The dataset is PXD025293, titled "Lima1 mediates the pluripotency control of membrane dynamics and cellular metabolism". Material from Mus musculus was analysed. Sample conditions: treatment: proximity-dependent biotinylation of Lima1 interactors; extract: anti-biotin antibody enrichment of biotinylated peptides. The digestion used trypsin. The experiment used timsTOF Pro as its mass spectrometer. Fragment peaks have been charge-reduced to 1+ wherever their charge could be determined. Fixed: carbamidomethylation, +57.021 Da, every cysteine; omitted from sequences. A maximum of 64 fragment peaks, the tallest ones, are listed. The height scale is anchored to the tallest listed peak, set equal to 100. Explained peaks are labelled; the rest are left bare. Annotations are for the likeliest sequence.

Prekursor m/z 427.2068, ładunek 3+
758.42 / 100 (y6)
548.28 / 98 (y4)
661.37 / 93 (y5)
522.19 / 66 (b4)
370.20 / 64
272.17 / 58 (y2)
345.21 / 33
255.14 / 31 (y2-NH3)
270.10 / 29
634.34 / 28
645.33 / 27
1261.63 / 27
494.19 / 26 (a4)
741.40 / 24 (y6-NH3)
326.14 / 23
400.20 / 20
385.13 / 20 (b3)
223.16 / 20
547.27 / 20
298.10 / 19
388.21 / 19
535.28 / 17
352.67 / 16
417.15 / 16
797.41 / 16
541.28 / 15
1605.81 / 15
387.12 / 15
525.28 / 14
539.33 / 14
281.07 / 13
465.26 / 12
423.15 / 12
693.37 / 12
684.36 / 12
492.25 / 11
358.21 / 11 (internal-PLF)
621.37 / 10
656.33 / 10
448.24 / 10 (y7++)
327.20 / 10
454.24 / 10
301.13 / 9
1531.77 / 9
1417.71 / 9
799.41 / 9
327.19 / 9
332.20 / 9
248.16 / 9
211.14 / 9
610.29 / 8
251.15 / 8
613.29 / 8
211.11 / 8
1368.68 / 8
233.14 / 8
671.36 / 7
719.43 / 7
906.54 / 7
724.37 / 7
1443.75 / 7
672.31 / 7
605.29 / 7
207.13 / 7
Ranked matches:
1. SHCHPLFEPR (very high, 99%)
PTMs: only the fixed ones
Formula: C56H82N18O15S
Theoretical neutral mass: 1278.5928 Da
Precursor mass error: +4.5 ppm
Intensity explained: 41%
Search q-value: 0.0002
Source protein: FMR1-interacting protein NUFIP1 (Nufip1, Q9QXX8)
Protein positions: 428-437
Protein's organism: Mus musculus